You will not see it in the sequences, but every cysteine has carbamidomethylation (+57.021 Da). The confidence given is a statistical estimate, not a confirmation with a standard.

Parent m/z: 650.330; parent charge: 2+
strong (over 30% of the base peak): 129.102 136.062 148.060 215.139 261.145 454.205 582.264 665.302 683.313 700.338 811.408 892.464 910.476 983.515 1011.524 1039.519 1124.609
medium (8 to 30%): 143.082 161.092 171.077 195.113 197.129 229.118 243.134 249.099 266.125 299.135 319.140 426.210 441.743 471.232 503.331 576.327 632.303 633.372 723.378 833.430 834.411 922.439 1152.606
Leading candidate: STQHQTKVEIE - 0.99
Theoretical neutral mass: 1298.6466 Da
Taxon: Caenorhabditis elegans
Cleavage: one end was not made by the enzyme
Residues whose order the peaks leave open: S1-Q3
Fragment matches: y1 = 148.060 | a2 = 161.092 | b2-H2O = 171.077 | VE internal = 229.118 | y2-H2O = 243.134 | y2 = 261.145 | QH internal = 266.125 | b3-H2O = 299.135 | a4 = 426.210 | b4 = 454.205 | b5 = 582.264 | b6-H2O = 665.302 | b6 = 683.313 | b7 = 811.408 | b8-H2O = 892.464 | b8 = 910.476 | y8 = 983.515 | a9 = 1011.524 | b9 = 1039.519 | a10 = 1124.609 | b10 = 1152.606

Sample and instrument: Taxonomy: Caenorhabditis elegans. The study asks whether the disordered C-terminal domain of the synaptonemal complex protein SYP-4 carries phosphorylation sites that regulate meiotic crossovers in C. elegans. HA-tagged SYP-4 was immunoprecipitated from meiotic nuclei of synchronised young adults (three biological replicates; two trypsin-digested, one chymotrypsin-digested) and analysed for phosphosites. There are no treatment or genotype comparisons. Meiotic nuclei isolated from young adults; anti-HA immunoprecipitation of SYP-4::HA, SDS-PAGE, in-gel trypsin or chymotrypsin digestion; nanoLC C18 (HSS T3) coupled to Orbitrap Fusion Lumos, positive mode, data-dependent MS/MS; Mascot search with phospho (STY). Peptides were generated by digestion with chymotrypsin.